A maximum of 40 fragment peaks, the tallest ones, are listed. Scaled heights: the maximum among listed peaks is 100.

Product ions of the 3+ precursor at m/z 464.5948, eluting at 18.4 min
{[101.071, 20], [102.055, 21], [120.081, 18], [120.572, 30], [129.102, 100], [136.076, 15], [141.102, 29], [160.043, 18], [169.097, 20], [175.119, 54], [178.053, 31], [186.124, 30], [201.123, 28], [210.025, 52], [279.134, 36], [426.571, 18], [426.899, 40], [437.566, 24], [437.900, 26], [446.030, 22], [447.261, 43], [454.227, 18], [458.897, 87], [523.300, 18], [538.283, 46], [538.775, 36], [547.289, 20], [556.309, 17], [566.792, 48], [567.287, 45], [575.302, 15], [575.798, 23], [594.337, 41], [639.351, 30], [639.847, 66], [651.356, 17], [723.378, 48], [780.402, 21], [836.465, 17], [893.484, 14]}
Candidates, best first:
1) IK[Carboxymethyl]QQIEQYKR (confidence 50%)
2) another sequence or form (confidence 50%)
Observed mass: 1390.763 Da
Annotation: imm Q at 101.071; imm E at 102.055; imm Y at 136.076; y1+ at 175.119; y9+++ at 426.899; y8-NH3++ at 538.283; b4+ at 556.309; y4+ at 594.337; y9++ at 639.847; y5+ at 723.378; y6+ at 836.465

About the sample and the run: The sample under study is from Caenorhabditis elegans. Sample details: treatment: BS3 cross-linking; dose: 0.5 mM BS3; extract: in-gel trypsin digest of cross-linked bands. Peptides were produced with trypsin as the protease. MS instrument: Orbitrap Ascend.